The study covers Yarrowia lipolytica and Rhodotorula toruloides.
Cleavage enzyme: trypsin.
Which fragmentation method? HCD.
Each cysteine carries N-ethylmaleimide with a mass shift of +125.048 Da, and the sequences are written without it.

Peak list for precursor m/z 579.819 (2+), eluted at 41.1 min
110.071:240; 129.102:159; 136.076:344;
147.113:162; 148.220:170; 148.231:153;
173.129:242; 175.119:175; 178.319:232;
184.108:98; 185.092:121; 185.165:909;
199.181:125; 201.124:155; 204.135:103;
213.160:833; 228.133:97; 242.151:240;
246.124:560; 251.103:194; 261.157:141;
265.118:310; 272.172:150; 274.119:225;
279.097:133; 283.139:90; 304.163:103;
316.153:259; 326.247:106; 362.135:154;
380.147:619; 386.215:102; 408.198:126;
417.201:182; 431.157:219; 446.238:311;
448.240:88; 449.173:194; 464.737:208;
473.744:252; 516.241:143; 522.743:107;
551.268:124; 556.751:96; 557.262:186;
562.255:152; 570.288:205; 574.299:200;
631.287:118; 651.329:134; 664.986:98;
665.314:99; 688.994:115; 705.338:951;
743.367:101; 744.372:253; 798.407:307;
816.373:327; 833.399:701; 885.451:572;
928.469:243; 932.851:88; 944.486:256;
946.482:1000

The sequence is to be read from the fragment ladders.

The precursor has m/z 579.819 and charge 2+, which gives a neutral mass of 1157.623 Da.

Take water plus a proton (19.018) as the start and read the y series from the C-terminus:
y1 147.113: +128.095 = K
y2 204.135: +57.022 = G
y3 261.157: +57.022 = G
y5 446.238: +185.081 = maybe A + N, or G + Q; order not shown
y6 574.299: +128.061 = Q
y7 705.338: +131.039 = M
y8 833.399: +128.061 = Q
y9 946.482: +113.083 = L/I
From the last y ion to the intact peptide (MH+): 212.15 = maybe L/I + V; order not shown

Starting from a proton (1.007), the b series reads from the N-terminus:
b2 213.160: +212.153 = maybe L/I + V; order not shown
b3 326.247: +113.087 = L/I

Partial sequence: [212.153]LQMQ[185.081]GGK. Read L as L or I.

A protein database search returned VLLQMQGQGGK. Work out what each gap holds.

Gap 212.153 -> VL (212.152)
Gap 185.081 -> GQ (185.080)
Total: 1157.623 Da calculated, 1157.623 Da from the precursor.

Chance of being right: 99%
Peak identities: y9 946.482, y7 705.338, a2 185.165, b2 213.160, y8 833.399, y8-17 816.373, y5 446.238, y9^2+ 473.744, int LQ 242.151, y6 574.299, y8^2+ 417.201, y1 147.113, y1-18 129.102, y3 261.157, b3 326.247, y2 204.135